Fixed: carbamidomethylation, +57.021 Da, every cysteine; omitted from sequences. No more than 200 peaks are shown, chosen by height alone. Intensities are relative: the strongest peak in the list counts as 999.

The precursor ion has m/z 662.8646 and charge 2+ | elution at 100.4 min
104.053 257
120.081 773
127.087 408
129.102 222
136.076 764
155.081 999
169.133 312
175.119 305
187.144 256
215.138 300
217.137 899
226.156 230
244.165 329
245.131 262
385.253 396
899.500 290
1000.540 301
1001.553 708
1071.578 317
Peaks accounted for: 127.087 -> a2, 155.081 -> b2, 175.119 -> y1, 226.156 -> a3, 385.253 -> y3, 899.500 -> y8, 1000.540 -> y9, 1071.578 -> y10
Best hit: GPVATTINADPLR [almost certain]
Modified residues: none | Calculated mass: 1323.7147 Da | Precursor error: -0.0 ppm | Matched intensity: 39% | Cleavages seen: 6 of 12 | Protein match: Peptidase C1A papain C-terminal domain-containing protein (THAPSDRAFT_38360, B8LDQ9) | Measured neutral mass: 1323.715 Da

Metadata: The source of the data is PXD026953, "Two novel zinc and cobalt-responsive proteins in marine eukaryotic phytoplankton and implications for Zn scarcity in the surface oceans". Sample conditions: organism: Thalassiosira pseudonana; strain: CCMP1335; material: whole cells; treatment: zinc added (no cobalt); time: log phase; medium: EDTA-buffered trace metal seawater medium. Peptides were produced with trypsin as the protease. Spectra were acquired on Q Exactive.